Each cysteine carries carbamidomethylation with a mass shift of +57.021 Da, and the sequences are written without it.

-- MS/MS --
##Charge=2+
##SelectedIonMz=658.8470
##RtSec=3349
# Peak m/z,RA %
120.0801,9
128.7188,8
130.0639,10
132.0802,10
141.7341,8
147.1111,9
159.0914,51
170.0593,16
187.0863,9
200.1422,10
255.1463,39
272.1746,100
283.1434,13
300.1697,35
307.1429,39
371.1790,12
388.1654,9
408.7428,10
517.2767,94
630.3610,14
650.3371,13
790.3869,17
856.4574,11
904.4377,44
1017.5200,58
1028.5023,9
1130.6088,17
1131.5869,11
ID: WLLNCLPICK
Confidence in the match: confident, 99%
Chemical formula: C60H97N15O14S2
Calculated mass: 1315.6781 Da
Explained intensity: 73%
Backbone bonds with an ion: 8 of 9
From protein: PRotein arginine MethylTransferase (prmt-9, O02325)
Location: 102-111
Species: Caenorhabditis elegans
Neutral mass: 1315.679 Da
Residues the ladder does not order: P7-I8
Assigned peaks: 147.1111 [y1]; 159.0914 [W immonium]; 272.1746 [a2]; 300.1697 [b2]; 307.1429 [y2]; 388.1654 [internal LNC]; 517.2767 [y4]; 630.3610 [y5]; 650.3371 [precursor-NH3++]; 790.3869 [y6]; 904.4377 [y7]; 1017.5200 [y8]; 1130.6088 [y9]

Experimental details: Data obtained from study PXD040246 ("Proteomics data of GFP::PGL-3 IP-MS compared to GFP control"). The sample was sourced from Caenorhabditis elegans. Proteins were digested with trypsin. These are HCD spectra acquired on Orbitrap Exploris 480.